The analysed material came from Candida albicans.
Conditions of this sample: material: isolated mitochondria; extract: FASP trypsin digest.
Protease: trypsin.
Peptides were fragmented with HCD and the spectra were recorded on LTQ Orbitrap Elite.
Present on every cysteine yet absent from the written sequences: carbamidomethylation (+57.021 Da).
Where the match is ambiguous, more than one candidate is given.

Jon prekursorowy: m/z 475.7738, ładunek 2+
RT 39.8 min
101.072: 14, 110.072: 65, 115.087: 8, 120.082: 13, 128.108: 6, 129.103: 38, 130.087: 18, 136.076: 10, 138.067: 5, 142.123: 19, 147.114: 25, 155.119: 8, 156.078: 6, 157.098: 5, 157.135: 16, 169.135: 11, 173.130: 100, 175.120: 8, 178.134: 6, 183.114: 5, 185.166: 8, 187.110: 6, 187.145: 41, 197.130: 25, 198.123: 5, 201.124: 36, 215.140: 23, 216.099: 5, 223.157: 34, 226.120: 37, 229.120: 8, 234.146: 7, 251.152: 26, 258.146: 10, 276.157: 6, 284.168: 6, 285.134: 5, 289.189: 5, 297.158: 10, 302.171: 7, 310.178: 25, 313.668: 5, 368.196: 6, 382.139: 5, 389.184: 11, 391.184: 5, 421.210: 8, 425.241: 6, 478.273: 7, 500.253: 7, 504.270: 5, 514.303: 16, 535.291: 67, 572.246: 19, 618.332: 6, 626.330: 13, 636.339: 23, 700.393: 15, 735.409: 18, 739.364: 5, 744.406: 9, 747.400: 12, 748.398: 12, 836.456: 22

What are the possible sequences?
HLPVLDEK - fairly high

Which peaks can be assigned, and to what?
immonium H = 110.072, y1-H2O = 129.103, a2 = 223.157, b2 = 251.152, y1 = 147.114, y1-NH3 = 130.087, y6 = 700.393, y2-H2O = 258.146, y5++ = 302.171, internal PVLD = 425.241, y2 = 276.157, y4 = 504.270, y3 = 391.184
Looks chimeric with: ITVTPQYK (2+), giving b2 = 215.140, y2 = 310.178, y4 = 535.291, y5 = 636.339, y6 = 735.409, y7 = 836.456